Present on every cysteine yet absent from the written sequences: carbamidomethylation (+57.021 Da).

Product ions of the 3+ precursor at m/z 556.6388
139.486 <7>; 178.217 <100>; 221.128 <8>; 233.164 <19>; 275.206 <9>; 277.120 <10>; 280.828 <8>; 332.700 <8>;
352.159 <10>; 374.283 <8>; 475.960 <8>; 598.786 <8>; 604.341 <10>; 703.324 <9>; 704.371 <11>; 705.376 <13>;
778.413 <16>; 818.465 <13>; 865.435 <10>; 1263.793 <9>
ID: IFEAFK[GG]LTDDVKK
Estimated confidence: 0.99
Close rivals: none
Modified residues: a diglycine remnant of ubiquitin on K6 | Molecular formula: C77H122N18O23 | Share of listed intensity explained: 28% | Backbone bonds with an ion: 6 of 12 | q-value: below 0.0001 | Protein: Splicing factor 3B subunit 2 (SF3B2, Q13435) | Protein positions: 389-401 | Observed mass: 1666.895 Da | Order taken from the database: I1-F2, E3-K6
Fragment matches: 275.206 y2, 374.283 y3, 604.341 y5, 705.376 y6, 818.465 y7, 704.371 y11^2, 233.164 a2

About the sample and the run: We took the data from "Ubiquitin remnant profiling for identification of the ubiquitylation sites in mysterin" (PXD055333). Material from Homo sapiens was analysed. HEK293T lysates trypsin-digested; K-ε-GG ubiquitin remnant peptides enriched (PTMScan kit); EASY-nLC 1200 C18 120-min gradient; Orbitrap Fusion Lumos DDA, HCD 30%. Experimental condition: strain: HEK293T; material: cells; extract: K-ε-GG ubiquitin remnant peptide enrichment. Proteolysis was carried out with trypsin. Spectra were acquired by HCD fragmentation; the instrument was Orbitrap Fusion Lumos.